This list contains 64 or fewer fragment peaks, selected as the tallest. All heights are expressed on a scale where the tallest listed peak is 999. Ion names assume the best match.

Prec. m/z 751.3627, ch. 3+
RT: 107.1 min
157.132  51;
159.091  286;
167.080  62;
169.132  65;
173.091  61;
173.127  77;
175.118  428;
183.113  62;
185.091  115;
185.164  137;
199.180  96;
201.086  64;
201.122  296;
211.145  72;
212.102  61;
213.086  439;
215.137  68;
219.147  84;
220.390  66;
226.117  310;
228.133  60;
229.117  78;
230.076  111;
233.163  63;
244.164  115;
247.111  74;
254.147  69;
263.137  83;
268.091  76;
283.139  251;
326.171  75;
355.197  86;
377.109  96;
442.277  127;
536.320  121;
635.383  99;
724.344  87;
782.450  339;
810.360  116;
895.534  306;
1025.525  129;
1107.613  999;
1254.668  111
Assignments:
ion	m/z
y1 +R	175.12
y4 +YVV	536.32
y5 +V	635.38
y6 +F	782.45
y7 +I	895.53
y9 +PD	1107.61
y10 +F	1254.67
b3 +EC(cam)S	377.11
int. GGP	212.10
int. PGQ	283.14
int. PDI	326.17
Hits:
- EC(cam)SPGQGGPQFPDIFVYVVR | 90%
Modified residues: carbamidomethylation on C2; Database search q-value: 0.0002; Stretches of unproven order: E1-S3, P4-Q10, P12-D13, Y17-V19

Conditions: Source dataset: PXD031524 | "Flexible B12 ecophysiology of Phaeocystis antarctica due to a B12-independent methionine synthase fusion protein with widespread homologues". The sample originates from Phaeocystis antarctica. Digestion enzyme: trypsin. The measurements were made on Q Exactive.